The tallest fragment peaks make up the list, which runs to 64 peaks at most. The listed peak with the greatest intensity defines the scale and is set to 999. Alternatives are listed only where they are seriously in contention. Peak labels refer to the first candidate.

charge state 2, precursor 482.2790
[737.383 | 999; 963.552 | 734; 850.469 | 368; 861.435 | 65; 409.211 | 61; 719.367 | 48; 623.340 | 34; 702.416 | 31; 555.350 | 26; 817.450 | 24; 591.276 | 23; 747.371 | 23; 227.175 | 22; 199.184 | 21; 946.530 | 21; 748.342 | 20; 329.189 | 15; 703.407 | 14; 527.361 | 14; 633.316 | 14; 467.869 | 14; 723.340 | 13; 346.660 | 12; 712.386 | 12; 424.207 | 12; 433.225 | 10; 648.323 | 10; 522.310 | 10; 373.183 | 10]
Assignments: 409.211 is y3, 623.340 is y4, 737.383 is y5, 850.469 is y6, 227.175 is b2, 555.350 is b4, 702.416 is b5, 817.450 is b6, 719.367 is y5-H2O, 199.184 is a2, 963.552 is precursor, 591.276 is internal-NK[hydroxyisobutyryl]FD
Assignment: LLNK[hydroxyisobutyryl]FDK (high)
Mods: hydroxyisobutyrylation on K4; Monoisotopic mass: 962.5437 Da; Error: -0.2 ppm; Share of listed intensity explained: 89%; Cleavages seen: 6 of 6; From protein: Aspartyl/asparaginyl beta-hydroxylase (Asph, Q8BSY0); Position in protein: 316-322; Species: Mus musculus; Order not fixed by the main ion series: none

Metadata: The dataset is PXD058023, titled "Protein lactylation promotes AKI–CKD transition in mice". The analysed material came from Mus musculus. Sample details: material: kidney. Digestion enzyme: trypsin. Acquisition was done on timsTOF Pro. Where isotope peaks gave a fragment's charge, it was converted to its singly charged m/z.